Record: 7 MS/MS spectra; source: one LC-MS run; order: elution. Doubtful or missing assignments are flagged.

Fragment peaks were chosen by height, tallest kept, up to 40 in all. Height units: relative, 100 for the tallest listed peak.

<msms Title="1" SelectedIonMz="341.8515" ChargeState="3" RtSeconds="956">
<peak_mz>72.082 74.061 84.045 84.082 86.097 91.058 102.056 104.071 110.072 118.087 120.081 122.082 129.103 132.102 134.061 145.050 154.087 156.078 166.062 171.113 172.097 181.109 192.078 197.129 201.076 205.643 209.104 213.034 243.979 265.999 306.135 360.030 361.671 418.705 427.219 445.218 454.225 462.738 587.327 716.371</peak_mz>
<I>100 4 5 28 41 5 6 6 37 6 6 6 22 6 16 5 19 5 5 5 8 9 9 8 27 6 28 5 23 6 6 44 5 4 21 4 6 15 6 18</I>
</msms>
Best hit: VAHENNRAL
Confidence: 99%
Error: +6.8 ppm
Neutral mass: 1022.533 Da
Fragment ions: imm V = 72.082, imm L/I = 86.097, imm H = 110.072, internal AH = 209.104, y7^2+ = 427.219, y6 = 716.371, y8^2+ = 462.738, internal AH-28 = 181.109, imm E = 102.056, y1 = 132.102, y5 = 587.327, y8-17^2+ = 454.225, imm E-18 = 84.045, b2 = 171.113, y7-17^2+ = 418.705

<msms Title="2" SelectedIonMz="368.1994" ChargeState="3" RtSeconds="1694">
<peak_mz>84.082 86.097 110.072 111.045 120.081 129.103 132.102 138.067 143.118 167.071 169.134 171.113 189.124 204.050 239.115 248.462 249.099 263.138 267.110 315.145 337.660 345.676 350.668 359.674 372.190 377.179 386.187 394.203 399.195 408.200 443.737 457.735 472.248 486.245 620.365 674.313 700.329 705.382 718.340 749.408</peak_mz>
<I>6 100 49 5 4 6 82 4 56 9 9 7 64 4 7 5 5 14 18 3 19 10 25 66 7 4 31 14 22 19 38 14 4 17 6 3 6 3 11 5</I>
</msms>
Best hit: HEHRGTPVGL
Confidence: 99%
Error: +7.6 ppm
Neutral mass: 1101.576 Da
Fragment ions: imm L/I = 86.097, y1 = 132.102, b6^2+ = 359.674, y2 = 189.124, imm H = 110.072, b6-18^2+ = 350.668, b7-18^2+ = 399.195, b7^2+ = 408.200, b2 = 267.110, b9^2+ = 486.245, b8^2+ = 457.735, b6 = 718.340, y2-18 = 171.113, a2 = 239.115, b6-18 = 700.329, b2-18 = 249.099

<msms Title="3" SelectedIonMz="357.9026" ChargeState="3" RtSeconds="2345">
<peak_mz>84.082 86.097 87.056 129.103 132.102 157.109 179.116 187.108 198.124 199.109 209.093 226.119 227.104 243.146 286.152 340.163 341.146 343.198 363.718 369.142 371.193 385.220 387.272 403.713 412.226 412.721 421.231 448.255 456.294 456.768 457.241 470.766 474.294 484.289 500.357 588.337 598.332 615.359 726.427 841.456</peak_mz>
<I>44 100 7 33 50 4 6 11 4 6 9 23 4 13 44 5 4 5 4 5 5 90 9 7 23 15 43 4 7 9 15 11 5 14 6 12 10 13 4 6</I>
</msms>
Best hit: KEVSKLVRL
Confidence: 55%
Neutral mass: 1070.686 Da
Fragment ions: imm L/I = 86.097, y1 = 132.102, imm K-17 = 84.082, y3 = 387.272, y4 = 500.357
Looks chimeric with: REVVNKDVL (3+, m/z 357.88): b2 = 286.152, b3 = 385.220, y4 = 474.294, b4 = 484.289, y5 = 588.337, b5 = 598.332, b6 = 726.427, b7 = 841.456

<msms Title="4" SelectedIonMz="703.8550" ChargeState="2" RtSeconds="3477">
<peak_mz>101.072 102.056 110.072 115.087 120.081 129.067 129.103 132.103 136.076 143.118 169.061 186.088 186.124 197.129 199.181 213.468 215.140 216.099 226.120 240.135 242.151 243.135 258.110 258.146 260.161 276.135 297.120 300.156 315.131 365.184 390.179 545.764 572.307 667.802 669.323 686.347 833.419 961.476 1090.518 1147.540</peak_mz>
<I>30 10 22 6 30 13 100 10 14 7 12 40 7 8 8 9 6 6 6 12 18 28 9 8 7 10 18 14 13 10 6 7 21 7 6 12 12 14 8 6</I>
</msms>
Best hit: KESQVNFQEGQL
Confidence: 99%
Error: +8.3 ppm
Neutral mass: 1405.695 Da
Fragment ions: imm F = 120.081, imm Q = 101.072, y2-17 = 243.135, b5 = 572.307, y2-18 = 242.151, internal QEG-18 = 297.120, y3-17 = 300.156, b8 = 961.476, internal QEG = 315.131, b6 = 686.347, b7 = 833.419, b2-18 = 240.135, imm E = 102.056, y1 = 132.103, b2 = 258.146, b9 = 1090.518, y2 = 260.161, b9^2+ = 545.764, internal NFQ = 390.179, b10 = 1147.540, b6-17 = 669.323

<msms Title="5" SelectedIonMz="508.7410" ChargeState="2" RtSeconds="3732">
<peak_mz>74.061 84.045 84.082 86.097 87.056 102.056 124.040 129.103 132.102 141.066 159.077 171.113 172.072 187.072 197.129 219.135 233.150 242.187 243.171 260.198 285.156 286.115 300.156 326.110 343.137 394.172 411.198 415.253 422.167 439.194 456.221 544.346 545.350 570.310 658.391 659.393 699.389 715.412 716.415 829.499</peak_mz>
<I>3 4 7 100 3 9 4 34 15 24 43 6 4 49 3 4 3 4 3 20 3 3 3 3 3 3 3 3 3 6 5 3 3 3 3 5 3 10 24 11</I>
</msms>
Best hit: EEHFSPASL
Confidence: 80%
Neutral mass: 1015.467 Da
Fragment ions: imm L/I = 86.097, y1 = 132.102, a1 = 102.056, y2 = 219.135, imm E-18 = 84.045
Looks chimeric with: GELGNGNIKL (2+, m/z 507.78): b2 = 187.072, y2 = 260.198, b3 = 300.156, y5 = 544.346, y6 = 658.391, y7 = 715.412

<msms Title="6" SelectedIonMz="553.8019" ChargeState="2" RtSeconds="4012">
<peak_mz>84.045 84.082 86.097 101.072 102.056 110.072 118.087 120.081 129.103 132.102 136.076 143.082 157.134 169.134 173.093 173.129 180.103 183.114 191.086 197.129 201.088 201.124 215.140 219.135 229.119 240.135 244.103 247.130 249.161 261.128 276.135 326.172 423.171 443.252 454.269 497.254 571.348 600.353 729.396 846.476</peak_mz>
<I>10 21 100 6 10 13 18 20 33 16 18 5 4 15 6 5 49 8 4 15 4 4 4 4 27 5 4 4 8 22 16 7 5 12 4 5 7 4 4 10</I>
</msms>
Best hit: IM(ox)FQKPVEV
Confidence: 99%
Error: +4.6 ppm
Neutral mass: 1105.589 Da
Fragment ions: imm L/I = 86.097, y2-18 = 229.119, b2 = 261.128, imm K-17 = 84.082, imm F = 120.081, y1 = 118.087, internal FQ = 276.135, b2-64 = 197.129, y4 = 443.252, imm E-18 = 84.045, imm E = 102.056, y7 = 846.476, y5 = 571.348, internal PVE = 326.172, imm Q = 101.072, internal M(ox)FQ = 423.171, b5-64 = 600.353, y2 = 247.130, internal KPVE = 454.269

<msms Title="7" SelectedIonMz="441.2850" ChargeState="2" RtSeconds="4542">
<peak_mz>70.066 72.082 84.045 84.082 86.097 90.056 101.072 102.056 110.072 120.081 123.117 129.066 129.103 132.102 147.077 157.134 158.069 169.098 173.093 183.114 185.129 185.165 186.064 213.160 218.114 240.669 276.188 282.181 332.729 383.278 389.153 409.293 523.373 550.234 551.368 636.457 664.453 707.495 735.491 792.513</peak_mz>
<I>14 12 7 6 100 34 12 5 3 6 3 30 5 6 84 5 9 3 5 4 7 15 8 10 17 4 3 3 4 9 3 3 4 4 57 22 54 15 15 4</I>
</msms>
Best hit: RLLPALAGA
Confidence: 99%
Error: +6.8 ppm
Neutral mass: 880.555 Da
Fragment ions: imm L/I = 86.097, y2 = 147.077, b5 = 551.368, b6 = 664.453, y1 = 90.056, y2-18 = 129.066, a6 = 636.457, y3 = 218.114, a7 = 707.495, b7 = 735.491, imm P = 70.066, b3 = 383.278, internal AL = 185.129, internal AL-28 = 157.134, b4^2+ = 240.669, a5 = 523.373, b8 = 792.513, b6^2+ = 332.729, b5^2+ = 276.188, internal LPA = 282.181, internal PA = 169.098

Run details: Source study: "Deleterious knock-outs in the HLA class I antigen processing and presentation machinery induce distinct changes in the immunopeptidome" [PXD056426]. Organism of origin: Homo sapiens. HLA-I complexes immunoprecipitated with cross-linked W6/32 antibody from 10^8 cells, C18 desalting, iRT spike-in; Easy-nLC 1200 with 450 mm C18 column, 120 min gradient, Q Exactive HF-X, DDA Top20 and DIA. Experimental condition: strain: HAP1; material: cultured cells; extract: HLA class I immunopeptides (W6/32 immunoprecipitation). The spectra come from peptides that were not subjected to protease digestion. Ions fragmented via HCD.